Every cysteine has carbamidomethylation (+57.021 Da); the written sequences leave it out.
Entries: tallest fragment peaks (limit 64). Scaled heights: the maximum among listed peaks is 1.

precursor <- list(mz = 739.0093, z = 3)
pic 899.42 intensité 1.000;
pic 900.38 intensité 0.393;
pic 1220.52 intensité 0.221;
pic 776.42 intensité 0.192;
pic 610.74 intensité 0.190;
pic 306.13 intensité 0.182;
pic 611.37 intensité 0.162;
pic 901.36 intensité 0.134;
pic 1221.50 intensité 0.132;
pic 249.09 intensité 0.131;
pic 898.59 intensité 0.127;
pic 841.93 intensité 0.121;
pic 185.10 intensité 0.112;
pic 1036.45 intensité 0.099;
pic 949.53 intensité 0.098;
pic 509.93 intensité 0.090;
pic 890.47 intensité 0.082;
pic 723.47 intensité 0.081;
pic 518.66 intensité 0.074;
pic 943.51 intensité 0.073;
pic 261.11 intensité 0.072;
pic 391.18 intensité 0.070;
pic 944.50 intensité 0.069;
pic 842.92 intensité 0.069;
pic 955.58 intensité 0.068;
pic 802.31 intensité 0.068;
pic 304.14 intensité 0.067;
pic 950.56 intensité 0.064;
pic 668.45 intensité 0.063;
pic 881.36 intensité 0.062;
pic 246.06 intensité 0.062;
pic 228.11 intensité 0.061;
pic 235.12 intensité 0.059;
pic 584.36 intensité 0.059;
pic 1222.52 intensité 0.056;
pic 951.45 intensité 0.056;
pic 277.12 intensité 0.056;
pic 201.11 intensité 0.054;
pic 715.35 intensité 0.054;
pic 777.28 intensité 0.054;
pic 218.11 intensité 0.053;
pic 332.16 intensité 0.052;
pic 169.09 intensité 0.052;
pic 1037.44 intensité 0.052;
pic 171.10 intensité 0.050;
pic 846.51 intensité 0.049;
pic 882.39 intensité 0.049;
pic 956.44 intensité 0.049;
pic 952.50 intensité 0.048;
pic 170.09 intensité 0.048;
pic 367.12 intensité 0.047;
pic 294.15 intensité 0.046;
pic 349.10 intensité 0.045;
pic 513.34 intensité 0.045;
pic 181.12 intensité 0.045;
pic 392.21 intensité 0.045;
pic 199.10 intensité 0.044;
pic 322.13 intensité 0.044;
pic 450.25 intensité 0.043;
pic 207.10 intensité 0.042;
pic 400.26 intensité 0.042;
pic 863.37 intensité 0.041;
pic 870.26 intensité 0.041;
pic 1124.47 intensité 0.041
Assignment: AAYLNMSEDPSHPSMALNTR(+10) (99%)
Calculated monoisotopic mass: 2214.0073 Da
Mass error: -0.6 ppm
Share of listed intensity explained: 54%
Protein: Chromodomain-helicase-DNA-binding protein 4 (CHD4, Q14839)
Taxon: Homo sapiens
Precursor neutral mass: 2214.006 Da
Residues whose order the peaks leave open: A1-Y3, L4-N5, S7-E8, P10-S11, N18-T19
Matched peaks:
* 185.10 = y1
* 400.26 = y3
* 513.34 = y4
* 584.36 = y5
* 715.35 = y6
* 802.31 = y7
* 899.42 = y8
* 450.25 = y8^2
* 1036.45 = y9
* 1220.52 = y11
* 610.74 = y11^2
* 668.45 = y12^2
* 776.42 = y14^2
* 841.93 = y15^2
* 955.58 = y17^2
* 306.13 = b3
* 863.37 = b8-NH3
* 391.18 = a4
* 900.38 = y8+i
* 1037.44 = y9+i
* 1221.50 = y11+i

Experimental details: In terms of species, the sample is from Homo sapiens. The spectra were recorded on Orbitrap Fusion. Low-resolution MS/MS; allow 0.5 m/z on fragment masses.